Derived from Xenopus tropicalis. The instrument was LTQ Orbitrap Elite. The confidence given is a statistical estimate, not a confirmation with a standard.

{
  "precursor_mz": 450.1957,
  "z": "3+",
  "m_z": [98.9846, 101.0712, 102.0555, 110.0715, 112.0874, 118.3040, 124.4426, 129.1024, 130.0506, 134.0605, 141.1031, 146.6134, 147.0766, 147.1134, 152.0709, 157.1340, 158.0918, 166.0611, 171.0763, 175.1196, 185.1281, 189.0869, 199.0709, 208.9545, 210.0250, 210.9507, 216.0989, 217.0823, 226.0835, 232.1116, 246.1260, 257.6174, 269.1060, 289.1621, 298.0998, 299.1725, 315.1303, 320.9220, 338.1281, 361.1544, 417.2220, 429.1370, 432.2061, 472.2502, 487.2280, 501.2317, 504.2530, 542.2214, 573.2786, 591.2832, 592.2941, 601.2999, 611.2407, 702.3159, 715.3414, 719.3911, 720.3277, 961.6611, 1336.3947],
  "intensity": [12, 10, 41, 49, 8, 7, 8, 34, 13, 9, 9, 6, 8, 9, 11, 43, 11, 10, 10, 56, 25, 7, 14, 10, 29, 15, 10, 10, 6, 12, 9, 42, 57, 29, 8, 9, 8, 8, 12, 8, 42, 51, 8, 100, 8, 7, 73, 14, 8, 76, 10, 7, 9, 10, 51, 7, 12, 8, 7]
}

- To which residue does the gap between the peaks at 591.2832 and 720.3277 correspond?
  The observed gap, 129.0445, agrees with the residue mass of glutamate (E), 129.0426.

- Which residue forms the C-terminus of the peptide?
  Residue: arginine (R).

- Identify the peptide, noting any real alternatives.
  MHC(+57.02)ISESSQNR
Est. probability: 99%
Not ruled out: none

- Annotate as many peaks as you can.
  y1 = 175.1196, y2 = 289.1621, y3 = 417.2220, y4 = 504.2530, y5 = 591.2832, y6 = 720.3277, b2 = 269.1060, b3 = 429.1370, b4 = 542.2214, b5++ = 315.1303, y1-NH3 = 158.0918, y4-NH3 = 487.2280, y5-H2O = 573.2786, y6-H2O = 702.3159, b5-H2O = 611.2407, int. SE-CO = 189.0869, int. SE-H2O = 199.0709, int. SQ = 216.0989, int. SE = 217.0823, int. HC(+57.02) = 298.0998, int. C(+57.02)IS = 361.1544, Q immonium = 101.0712, E immonium = 102.0555, H immonium = 110.0715, R-NH3 immonium = 112.0874, y5 isotope = 592.2941

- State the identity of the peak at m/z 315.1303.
  Ion: b5++. m/z: 315.1303. Corresponds to the first 5 residues (MHCIS), charge 2+.

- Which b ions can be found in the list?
  b2, b3, b4 and b5.

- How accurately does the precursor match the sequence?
  Calculation gives m/z 450.1959, hence an error of -0.5 ppm.

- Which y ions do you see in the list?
  y1, y2, y3, y4, y5 and y6.